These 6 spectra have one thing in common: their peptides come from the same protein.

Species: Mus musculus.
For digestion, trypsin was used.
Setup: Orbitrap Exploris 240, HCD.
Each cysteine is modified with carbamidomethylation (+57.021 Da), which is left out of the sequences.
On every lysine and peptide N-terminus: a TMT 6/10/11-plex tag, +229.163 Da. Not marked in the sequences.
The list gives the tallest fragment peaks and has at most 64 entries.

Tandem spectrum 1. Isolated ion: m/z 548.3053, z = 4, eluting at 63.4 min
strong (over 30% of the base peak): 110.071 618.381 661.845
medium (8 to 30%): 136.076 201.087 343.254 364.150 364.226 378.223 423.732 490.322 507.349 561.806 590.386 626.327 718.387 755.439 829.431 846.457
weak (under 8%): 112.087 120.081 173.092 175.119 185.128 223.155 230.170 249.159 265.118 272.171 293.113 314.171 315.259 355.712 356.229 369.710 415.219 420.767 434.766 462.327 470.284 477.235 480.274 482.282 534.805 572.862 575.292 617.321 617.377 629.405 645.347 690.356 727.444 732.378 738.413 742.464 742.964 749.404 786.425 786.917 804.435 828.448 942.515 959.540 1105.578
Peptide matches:
* LFQHIAEYLPSYARPR, confident, 99%
Assigned peaks: {"imm(H)": 110.07, "b3": 618.38, "y11(2+)": 661.85, "y7": 846.46, "imm(Y)": 136.08, "y7-NH3": 829.43, "y7(2+)": 423.73, "b2": 490.32, "b4(2+)": 378.22, "b4": 755.44, "int(AE)": 201.09, "int(AEY)": 364.15, "a3": 590.39, "y9(2+)": 561.81, "y12(2+)": 718.39, "b1": 343.25, "y10(2+)": 626.33, "y8(2+)": 480.27, "b7(2+)": 534.81, "y1": 175.12, "y2": 272.17, "intact tag": 230.17, "a4": 727.44, "y6-NH3": 732.38, "int(IA)": 185.13, "imm(F)": 120.08, "int(EY-CO)": 265.12, "y6": 749.40, "y7-NH3(2+)": 415.22, "int(IAE)": 314.17, "int(AE-CO)": 173.09, "b6(2+)": 470.28, "b5(2+)": 434.77, "int(EY)": 293.11, "y5-NH3": 645.35, "y7-H2O": 828.45, "a2": 462.33, "b4-NH3": 738.41, "int(PSYAR)": 575.29, "imm(R-NH3)": 112.09, "y8": 959.54, "y4-NH3": 482.28, "a1": 315.26, "y13(2+)": 786.92, "b4-NH3(2+)": 369.71, "y8-NH3": 942.52, "int(IAEY)": 477.24, "y10-H2O(2+)": 617.32, "y9-NH3": 1105.58}

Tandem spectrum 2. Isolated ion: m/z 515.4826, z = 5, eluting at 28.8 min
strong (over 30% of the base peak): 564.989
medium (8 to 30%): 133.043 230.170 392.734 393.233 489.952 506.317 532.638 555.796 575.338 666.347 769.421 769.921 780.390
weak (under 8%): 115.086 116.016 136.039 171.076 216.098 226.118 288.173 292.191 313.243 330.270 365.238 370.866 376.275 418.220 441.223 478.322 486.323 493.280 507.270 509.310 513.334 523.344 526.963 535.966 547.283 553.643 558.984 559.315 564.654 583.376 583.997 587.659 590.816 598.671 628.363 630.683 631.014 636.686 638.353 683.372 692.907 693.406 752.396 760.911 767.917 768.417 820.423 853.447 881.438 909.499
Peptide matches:
* YLCNTPQKPNDRDHK, confident, 99%
Assigned peaks: {"y10(3+)": 564.99, "y7(2+)": 555.80, "b2": 506.32, "b1": 393.23, "intact tag": 230.17, "b4": 780.39, "b3": 666.35, "y9(3+)": 532.64, "imm(C(cam))": 133.04, "y4(2+)": 392.73, "y8(3+)": 489.95, "y2": 513.33, "y1": 376.28, "y11(3+)": 598.67, "y12(3+)": 636.69, "a2": 478.32, "a1": 365.24, "a3": 638.35, "int(PQ)": 226.12, "int(PQKPND)": 909.50, "int(PQK)": 583.38, "y7-NH3(2+)": 547.28, "a4": 752.40, "y7(3+)": 370.87, "y6(2+)": 507.27, "int(QK)": 486.32, "int(NT)": 216.10, "b5": 881.44, "a5": 853.45, "y3": 628.36}

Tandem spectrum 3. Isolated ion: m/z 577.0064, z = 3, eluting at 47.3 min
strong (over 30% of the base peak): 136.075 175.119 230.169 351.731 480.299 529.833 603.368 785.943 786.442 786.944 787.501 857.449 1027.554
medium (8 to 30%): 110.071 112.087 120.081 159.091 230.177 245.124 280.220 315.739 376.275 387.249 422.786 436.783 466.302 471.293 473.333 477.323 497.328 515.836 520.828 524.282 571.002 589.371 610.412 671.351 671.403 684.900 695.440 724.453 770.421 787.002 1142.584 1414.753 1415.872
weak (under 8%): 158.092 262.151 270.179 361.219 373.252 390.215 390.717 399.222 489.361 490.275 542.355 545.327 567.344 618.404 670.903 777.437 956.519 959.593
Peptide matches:
* KDAVSVFYVSR, confident, 99%
Assigned peaks: {"b2(2+)": 351.73, "b7(2+)": 603.37, "y1": 175.12, "b5(2+)": 480.30, "b6(2+)": 529.83, "y7": 857.45, "y9": 1027.55, "imm(Y)": 136.08, "intact tag": 230.17, "b3(2+)": 387.25, "imm(F)": 120.08, "y5": 671.35, "prec-H2O(3+)": 571.00, "b4(2+)": 436.78, "b8(2+)": 684.90, "b6-H2O(2+)": 520.83, "b5-H2O(2+)": 471.29, "y2-NH3": 245.12, "y4": 524.28, "y10": 1142.58, "imm(R-NH3)": 112.09, "y6": 770.42, "y8": 956.52, "y3": 361.22, "b5": 959.59, "y1-NH3": 158.09, "y2": 262.15}

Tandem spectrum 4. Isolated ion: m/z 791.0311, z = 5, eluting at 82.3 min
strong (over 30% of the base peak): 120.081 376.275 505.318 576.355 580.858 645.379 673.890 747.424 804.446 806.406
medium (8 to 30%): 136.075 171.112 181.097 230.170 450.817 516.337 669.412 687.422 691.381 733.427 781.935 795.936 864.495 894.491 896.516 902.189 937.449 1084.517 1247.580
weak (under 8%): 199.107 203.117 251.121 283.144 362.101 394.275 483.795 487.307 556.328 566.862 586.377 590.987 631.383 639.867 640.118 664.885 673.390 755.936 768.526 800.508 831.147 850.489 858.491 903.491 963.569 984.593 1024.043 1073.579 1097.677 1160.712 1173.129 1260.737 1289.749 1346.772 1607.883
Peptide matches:
* KVTLMEEGFNPTVIKDTLYFMDDAEK, confident, 99%
Assigned peaks: {"b8(2+)": 673.89, "b10(2+)": 804.45, "imm(F)": 120.08, "y2": 505.32, "b9(2+)": 747.42, "y1": 376.28, "y5": 806.41, "y3": 576.36, "b7(2+)": 645.38, "b6(2+)": 580.86, "y4": 691.38, "imm(Y)": 136.08, "y6": 937.45, "intact tag": 230.17, "b5(2+)": 516.34, "y7": 1084.52, "int(PT-H2O)": 181.10, "b4(2+)": 450.82, "int(IKDT)": 687.42, "b17(3+)": 864.50, "b12-H2O(2+)": 894.49, "b10-NH3(2+)": 795.94, "b18(3+)": 902.19, "int(PT-CO)": 171.11, "y8": 1247.58, "b8-H2O(2+)": 664.89, "y13(2+)": 1024.04, "b8": 1346.77, "y2-H2O": 487.31, "b10": 1607.88, "y14(2+)": 1073.58, "int(PT)": 199.11, "int(MDD)": 362.10, "b6": 1160.71, "int(IKD)": 586.38, "b7": 1289.75, "b12(2+)": 903.49, "b3(2+)": 394.28}

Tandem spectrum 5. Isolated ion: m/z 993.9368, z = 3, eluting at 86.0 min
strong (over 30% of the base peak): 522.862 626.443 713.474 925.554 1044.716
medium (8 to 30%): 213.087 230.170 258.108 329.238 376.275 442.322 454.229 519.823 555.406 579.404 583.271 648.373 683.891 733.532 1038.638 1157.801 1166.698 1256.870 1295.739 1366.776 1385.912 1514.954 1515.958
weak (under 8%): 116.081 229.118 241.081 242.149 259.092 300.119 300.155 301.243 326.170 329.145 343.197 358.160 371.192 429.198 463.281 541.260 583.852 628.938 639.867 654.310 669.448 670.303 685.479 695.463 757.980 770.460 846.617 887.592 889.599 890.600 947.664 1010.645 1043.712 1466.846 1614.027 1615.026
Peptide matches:
* VLLASPDLQEAVEEVLPTLKK, confident, 99%
Assigned peaks: {"y5": 1044.72, "b5": 713.47, "b7": 925.55, "b4": 626.44, "y5(2+)": 522.86, "intact tag": 230.17, "b8": 1038.64, "b3": 555.41, "y6": 1157.80, "b2": 442.32, "b1": 329.24, "int(PD)": 213.09, "y6(2+)": 579.40, "int(QE)": 258.11, "y2": 733.53, "y1": 376.28, "int(PDLQ)": 454.23, "y9 13C": 1515.96, "y9": 1514.95, "b9": 1166.70, "b10": 1295.74, "b11": 1366.78, "y7": 1256.87, "y8": 1385.91, "int(PDLQE)": 583.27, "y3": 846.62, "a1": 301.24, "b5-H2O": 695.46, "int(DL)": 229.12, "int(QEA)": 329.15, "int(EE)": 259.09, "y4": 947.66, "int(PDL)": 326.17, "int(VEE)": 358.16, "int(PTLK)": 669.45, "y10 13C": 1615.03, "int(SPD)": 300.12, "int(LQ)": 242.15, "int(PDLQEA)": 654.31, "y7(2+)": 628.94, "y10": 1614.03, "int(EAVE)": 429.20, "y9(2+)": 757.98, "int(EAV)": 300.16, "a8": 1010.65, "int(EE-H2O)": 241.08, "a5": 685.48, "int(LQE)": 371.19}

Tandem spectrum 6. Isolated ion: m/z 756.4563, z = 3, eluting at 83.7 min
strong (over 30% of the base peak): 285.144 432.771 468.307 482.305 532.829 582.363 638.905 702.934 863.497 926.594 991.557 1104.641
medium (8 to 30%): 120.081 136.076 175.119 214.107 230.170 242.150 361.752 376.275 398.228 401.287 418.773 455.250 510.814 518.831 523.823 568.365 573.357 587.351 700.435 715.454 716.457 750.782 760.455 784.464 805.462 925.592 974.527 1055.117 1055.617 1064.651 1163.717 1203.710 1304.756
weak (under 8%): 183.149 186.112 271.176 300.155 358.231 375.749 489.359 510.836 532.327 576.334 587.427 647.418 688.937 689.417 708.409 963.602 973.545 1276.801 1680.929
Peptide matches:
* KYNVTVIQYIGELLR, confident, 99%
Assigned peaks: {"b5(2+)": 532.83, "b6(2+)": 582.36, "b3(2+)": 432.77, "y8": 991.56, "y7": 863.50, "y9": 1104.64, "b8(2+)": 702.93, "b7(2+)": 638.91, "b4(2+)": 482.31, "y1": 175.12, "y6": 700.44, "b5-H2O(2+)": 523.82, "y11": 1304.76, "y5": 587.35, "y10": 1203.71, "b6-H2O(2+)": 573.36, "int(IQ)": 242.15, "intact tag": 230.17, "b5": 1064.65, "b9(2+)": 784.46, "y3": 401.29, "prec-NH3(3+)": 750.78, "y8-NH3": 974.53, "imm(Y)": 136.08, "b6": 1163.72, "b7": 1276.80, "b4": 963.60, "y14": 1680.93, "int(IGE)": 300.16, "b2(2+)": 375.75, "y2-NH3": 271.18, "b1": 587.43, "y8-H2O": 973.55}

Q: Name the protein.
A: Long-chain fatty acid transport protein 2 (Slc27a2, O35488).

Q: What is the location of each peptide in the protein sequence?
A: VLLASPDLQEAVEEVLPTLKK (154-174), KDAVSVFYVSR (174-184), KYNVTVIQYIGELLR (303-317), YLCNTPQKPNDRDHK (318-332), LFQHIAEYLPSYARPR (542-557), KVTLMEEGFNPTVIKDTLYFMDDAEK (575-600).

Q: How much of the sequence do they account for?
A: They cover 103 of 620 residues (17%).